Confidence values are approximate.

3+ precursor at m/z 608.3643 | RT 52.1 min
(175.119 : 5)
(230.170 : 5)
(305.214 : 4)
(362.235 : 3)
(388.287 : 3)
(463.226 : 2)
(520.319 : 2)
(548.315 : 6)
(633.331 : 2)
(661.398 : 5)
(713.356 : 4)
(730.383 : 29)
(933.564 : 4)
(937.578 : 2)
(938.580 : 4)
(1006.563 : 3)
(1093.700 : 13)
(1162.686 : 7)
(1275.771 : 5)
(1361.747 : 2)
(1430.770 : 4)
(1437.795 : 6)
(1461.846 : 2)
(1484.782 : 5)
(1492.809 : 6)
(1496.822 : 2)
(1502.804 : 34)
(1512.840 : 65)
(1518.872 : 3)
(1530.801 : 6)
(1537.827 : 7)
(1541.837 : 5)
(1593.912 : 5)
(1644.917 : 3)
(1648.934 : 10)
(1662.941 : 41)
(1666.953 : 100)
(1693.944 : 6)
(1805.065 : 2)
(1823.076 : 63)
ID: (tmtpro)-GWIK(tmtpro)PGLGSGSR
Match confidence: 0.99
Modifications: a TMTpro tag on the N-terminus and a TMTpro tag on K4 | Elemental formula: C70[13C]14H137N19[15N]4O21 | Theoretical neutral mass: 1822.0710 Da | Mass error: +0.0 ppm | Matched intensity: 31% | Backbone bonds with an ion: 7 of 11 | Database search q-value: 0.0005 | Observed mass: 1822.071 Da | Stretches of unproven order: G6-L7, G8-S11
Marked peaks: 175.119 is y1; 305.214 is tag ion; 362.235 is b1; 463.226 is y5; 520.319 is a2; 548.315 is b2; 633.331 is y7; 661.398 is b3; 713.356 is y8-NH3; 730.383 is y8; 1093.700 is b4; 1162.686 is y9; 1275.771 is y10; 1461.846 is y11; 1823.076 is p

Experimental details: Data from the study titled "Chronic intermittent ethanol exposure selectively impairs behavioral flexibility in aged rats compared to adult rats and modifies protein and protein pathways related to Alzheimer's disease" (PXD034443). Sample source (organism): Rattus norvegicus. Recorded for this sample: material: hippocampus; time: young adult (8 weeks old at start); tmt mix: ethanol gavage and water gavage rats; fraction: 24. Peptides were generated by digestion with trypsin. The instrument was Q Exactive HF.